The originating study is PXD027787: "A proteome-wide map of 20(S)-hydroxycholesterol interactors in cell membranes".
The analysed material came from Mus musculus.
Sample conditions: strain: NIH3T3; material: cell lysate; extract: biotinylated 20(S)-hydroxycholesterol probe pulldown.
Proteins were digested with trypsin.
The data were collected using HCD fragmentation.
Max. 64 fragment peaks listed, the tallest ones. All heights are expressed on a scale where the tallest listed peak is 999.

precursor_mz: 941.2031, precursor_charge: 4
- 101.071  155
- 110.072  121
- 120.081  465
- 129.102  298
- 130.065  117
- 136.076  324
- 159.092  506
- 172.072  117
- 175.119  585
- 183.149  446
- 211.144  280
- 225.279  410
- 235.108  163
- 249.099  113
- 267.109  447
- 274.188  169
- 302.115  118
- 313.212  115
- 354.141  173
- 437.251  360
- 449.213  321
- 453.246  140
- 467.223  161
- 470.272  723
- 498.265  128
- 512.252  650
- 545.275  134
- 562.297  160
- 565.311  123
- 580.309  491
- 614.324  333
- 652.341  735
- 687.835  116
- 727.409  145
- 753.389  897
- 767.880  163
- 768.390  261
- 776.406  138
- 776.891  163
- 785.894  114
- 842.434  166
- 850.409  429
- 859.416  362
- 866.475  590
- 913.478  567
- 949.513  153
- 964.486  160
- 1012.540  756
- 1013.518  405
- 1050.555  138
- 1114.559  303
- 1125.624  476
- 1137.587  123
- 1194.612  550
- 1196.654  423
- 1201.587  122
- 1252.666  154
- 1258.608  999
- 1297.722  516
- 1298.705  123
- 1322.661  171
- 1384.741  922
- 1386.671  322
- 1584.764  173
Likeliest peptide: EHSLIKPYQGVGSSSM(+15.99)PLWDFQGSTM(+15.99)LTSQYVR (very high)
Elemental formula: C166H253N43O53S2
Calculated monoisotopic mass: 3760.7865 Da
Bonds covered: 20 of 32
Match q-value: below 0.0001
Neutral mass: 3760.783 Da
Peak assignments:
- 101.071  155 (immonium Q)
- 110.072  121 (immonium H)
- 120.081  465 (immonium F)
- 129.102  298 (n/a)
- 130.065  117 (n/a)
- 136.076  324 (immonium Y)
- 159.092  506 (immonium W)
- 172.072  117 (n/a)
- 175.119  585 (y1)
- 183.149  446 (internal PL-CO)
- 211.144  280 (internal PL)
- 225.279  410 (n/a)
- 235.108  163 (n/a)
- 249.099  113 (b2-H2O)
- 267.109  447 (b2)
- 274.188  169 (y2)
- 302.115  118 (internal WD)
- 313.212  115 (n/a)
- 354.141  173 (b3)
- 437.251  360 (y3)
- 449.213  321 (b4-H2O)
- 453.246  140 (n/a)
- 467.223  161 (b4)
- 470.272  723 (n/a)
- 498.265  128 (n/a)
- 512.252  650 (internal PLWD)
- 545.275  134 (internal PYQGV)
- 562.297  160 (b5-H2O)
- 565.311  123 (y4)
- 580.309  491 (b5)
- 614.324  333 (n/a)
- 652.341  735 (y5)
- 687.835  116 (n/a)
- 727.409  145 (n/a)
- 753.389  897 (y6)
- 767.880  163 (n/a)
- 768.390  261 (n/a)
- 776.406  138 (n/a)
- 776.891  163 (b15-H2O 2+)
- 785.894  114 (b15 2+)
- 842.434  166 (n/a)
- 850.409  429 (b16-H2O 2+)
- 859.416  362 (b16 2+)
- 866.475  590 (y7)
- 913.478  567 (n/a)
- 949.513  153 (y8-CH4SO)
- 964.486  160 (b18 2+)
- 1012.540  756 (n/a)
- 1013.518  405 (y8)
- 1050.555  138 (y9-CH4SO)
- 1114.559  303 (y9)
- 1125.624  476 (n/a)
- 1137.587  123 (y10-CH4SO)
- 1194.612  550 (y11-CH4SO)
- 1196.654  423 (n/a)
- 1201.587  122 (y10)
- 1252.666  154 (b11)
- 1258.608  999 (y11)
- 1297.722  516 (n/a)
- 1298.705  123 (n/a)
- 1322.661  171 (n/a)
- 1384.741  922 (n/a)
- 1386.671  322 (y12)
- 1584.764  173 (y14-CH4SO)